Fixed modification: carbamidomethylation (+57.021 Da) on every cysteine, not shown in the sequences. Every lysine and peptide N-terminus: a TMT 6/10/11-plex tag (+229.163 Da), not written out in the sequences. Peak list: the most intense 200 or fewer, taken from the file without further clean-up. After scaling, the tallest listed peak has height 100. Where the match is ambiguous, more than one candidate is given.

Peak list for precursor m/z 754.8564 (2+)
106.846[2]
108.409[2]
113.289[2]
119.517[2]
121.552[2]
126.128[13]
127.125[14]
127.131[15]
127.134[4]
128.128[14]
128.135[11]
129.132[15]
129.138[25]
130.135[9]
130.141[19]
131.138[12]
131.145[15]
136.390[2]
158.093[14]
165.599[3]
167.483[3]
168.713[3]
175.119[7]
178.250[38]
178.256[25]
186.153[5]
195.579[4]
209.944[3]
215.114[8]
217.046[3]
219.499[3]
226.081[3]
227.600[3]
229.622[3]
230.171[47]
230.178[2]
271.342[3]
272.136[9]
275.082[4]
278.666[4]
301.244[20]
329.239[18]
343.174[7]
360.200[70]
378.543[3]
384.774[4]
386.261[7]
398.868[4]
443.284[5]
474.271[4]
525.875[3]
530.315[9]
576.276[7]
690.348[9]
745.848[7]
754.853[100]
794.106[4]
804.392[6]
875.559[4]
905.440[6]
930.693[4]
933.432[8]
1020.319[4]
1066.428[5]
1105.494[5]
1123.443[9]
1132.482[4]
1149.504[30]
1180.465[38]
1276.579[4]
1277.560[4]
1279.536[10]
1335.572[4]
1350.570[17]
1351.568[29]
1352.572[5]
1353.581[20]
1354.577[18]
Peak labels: 754.853 (p^2); 360.200 (y(4)); 230.171 (tag ion); 1180.465 (y(12)); 1149.504 (b(9)); 129.138 (reporter); 301.244 (a(1)); 130.141 (reporter); 329.239 (b(1)); 127.131 (reporter); 129.132 (reporter); 131.145 (reporter); 158.093 (y(1)-NH3); 128.128 (reporter); 127.125 (reporter); 126.128 (reporter); 131.138 (reporter); 128.135 (reporter); 530.315 (b(4)); 690.348 (b(5)); 1123.443 (y(11)); 272.136 (y(3)-NH3); 130.135 (reporter); 215.114 (y(2)-NH3); 933.432 (b(7)); 576.276 (y(6)); 745.848 (p-H2O^2); 343.174 (y(4)-NH3); 175.119 (y(1)); 386.261 (b(2)); 804.392 (b(6)); 905.440 (a(7)); 1066.428 (y(10)); 443.284 (b(3)); 1132.482 (b(9)-NH3); 1277.560 (b(11)); 275.082 (internal CN); 127.134 (reporter)
Proposed peptide: VGGSCNETDAGGR
Certainty: confident, 99%
Competing matches: none in contention
Mods: only the fixed ones | Calculated mass: 1507.6888 Da | Precursor error: +6.3 ppm | Intensity explained: 70% | Bonds covered: 10 of 12 | Termini: one end was not made by the enzyme

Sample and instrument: This one is from Desulfitobacterium hafniense DCB-2. Cleaved with trypsin. Acquired on Orbitrap Fusion Lumos with HCD.